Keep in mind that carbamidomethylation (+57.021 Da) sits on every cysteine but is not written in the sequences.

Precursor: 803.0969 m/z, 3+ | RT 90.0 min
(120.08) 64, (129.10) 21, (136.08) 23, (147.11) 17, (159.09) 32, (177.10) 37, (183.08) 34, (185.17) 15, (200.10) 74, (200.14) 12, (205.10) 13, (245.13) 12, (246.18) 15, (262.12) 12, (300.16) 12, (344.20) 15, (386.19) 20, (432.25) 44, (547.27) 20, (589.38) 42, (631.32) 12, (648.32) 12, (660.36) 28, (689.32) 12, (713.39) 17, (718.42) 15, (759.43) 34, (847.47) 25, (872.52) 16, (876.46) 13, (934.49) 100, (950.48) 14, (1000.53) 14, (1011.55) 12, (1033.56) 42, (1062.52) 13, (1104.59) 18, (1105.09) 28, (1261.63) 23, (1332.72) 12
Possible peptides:
  AQWYLDKGIGELVSEEPFVVK 99%
Modified residues: none | Mass error: +9.0 ppm | Intensity explained: 67% | Backbone bonds with an ion: 11 of 20 | From protein: Exonuclease 3'-5' domain-containing protein 2 (EXD2, Q9NVH0) | Location: 376-396 | Protein's organism: Homo sapiens | Precursor neutral mass: 2406.269 Da
Annotated peaks:
* 120.08 = Imm-F
* 129.10 = y1-H2O
* 136.08 = Imm-Y
* 147.11 = y1
* 159.09 = Imm-W
* 183.08 = b2-NH3
* 200.10 = b2
* 245.13 = internal-PF
* 246.18 = y2
* 300.16 = internal-IGE
* 344.20 = internal-PFV
* 386.19 = b3
* 589.38 = y5
* 631.32 = b11(2+)
* 718.42 = y6
* 847.47 = y7
* 934.49 = y8
* 1011.55 = y18(2+)
* 1033.56 = y9
* 1104.59 = y19(2+)
* 1105.09 = y19(2+) isotope
* 1261.63 = b11
* 1332.72 = y12

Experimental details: Species of origin: Homo sapiens. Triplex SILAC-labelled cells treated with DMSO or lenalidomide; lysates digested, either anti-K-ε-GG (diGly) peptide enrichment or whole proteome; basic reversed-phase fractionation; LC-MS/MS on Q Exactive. Conditions of this sample: extract: whole proteome; method: triplex SILAC (light/medium/heavy), basic reversed-phase fractionation, Q Exactive; silac mix: light DMSO, medium lenalidomide 1 uM, heavy lenalidomide 10 uM; fraction: 16. Proteins were cut into peptides with trypsin. How were the ions fragmented? By HCD.